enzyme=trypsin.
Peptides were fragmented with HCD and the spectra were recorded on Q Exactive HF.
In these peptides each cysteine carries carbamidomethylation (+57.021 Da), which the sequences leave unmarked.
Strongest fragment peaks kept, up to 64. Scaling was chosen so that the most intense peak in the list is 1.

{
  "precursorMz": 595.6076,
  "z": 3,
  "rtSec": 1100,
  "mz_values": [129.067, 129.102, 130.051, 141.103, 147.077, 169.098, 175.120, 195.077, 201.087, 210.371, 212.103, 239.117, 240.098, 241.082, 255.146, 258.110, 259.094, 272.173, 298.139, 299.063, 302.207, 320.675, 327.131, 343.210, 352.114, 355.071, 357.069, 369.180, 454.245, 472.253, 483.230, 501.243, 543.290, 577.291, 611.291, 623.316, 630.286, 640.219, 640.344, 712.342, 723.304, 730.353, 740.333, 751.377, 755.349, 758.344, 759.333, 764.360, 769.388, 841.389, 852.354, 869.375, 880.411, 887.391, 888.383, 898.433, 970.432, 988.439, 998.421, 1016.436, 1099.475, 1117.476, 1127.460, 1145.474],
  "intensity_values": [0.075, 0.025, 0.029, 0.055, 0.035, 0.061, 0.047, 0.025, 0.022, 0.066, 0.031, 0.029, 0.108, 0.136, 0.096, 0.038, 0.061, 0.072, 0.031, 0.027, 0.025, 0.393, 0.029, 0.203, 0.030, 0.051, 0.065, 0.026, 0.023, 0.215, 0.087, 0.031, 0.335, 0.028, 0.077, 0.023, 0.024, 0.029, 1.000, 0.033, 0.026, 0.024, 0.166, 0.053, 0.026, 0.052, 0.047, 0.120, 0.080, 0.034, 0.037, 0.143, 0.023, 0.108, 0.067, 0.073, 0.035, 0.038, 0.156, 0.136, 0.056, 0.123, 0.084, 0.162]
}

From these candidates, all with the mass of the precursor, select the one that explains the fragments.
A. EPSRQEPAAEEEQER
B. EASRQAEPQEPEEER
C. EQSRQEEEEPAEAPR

C - EQSRQEEEEPAEAPR. How many b and y ions does each candidate match? 1 for A, 2 for B and 16 for C.

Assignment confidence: 0.99
Peak assignments: {"175.120": "y1", "272.173": "y2", "343.210": "y3", "472.253": "y4", "543.290": "y5", "640.344": "y6", "320.675": "y6^2", "769.388": "y7", "898.433": "y8", "764.360": "y13^2", "258.110": "b2", "501.243": "b4", "758.344": "b6", "887.391": "b7", "1016.436": "b8", "1145.474": "b9", "255.146": "y2-NH3", "454.245": "y4-H2O", "623.316": "y6-NH3", "751.377": "y7-H2O", "880.411": "y8-H2O", "755.349": "y13-H2O^2", "240.098": "b2-H2O", "241.082": "b2-NH3", "327.131": "b3-H2O", "483.230": "b4-H2O", "611.291": "b5-H2O", "740.333": "b6-H2O", "869.375": "b7-H2O", "998.421": "b8-H2O", "1127.460": "b9-H2O", "730.353": "a6", "988.439": "a8", "1117.476": "a9", "141.103": "int PA-CO", "169.098": "int PA", "201.087": "int AE", "259.094": "int EE", "298.139": "int EPA", "369.180": "int PAEA"}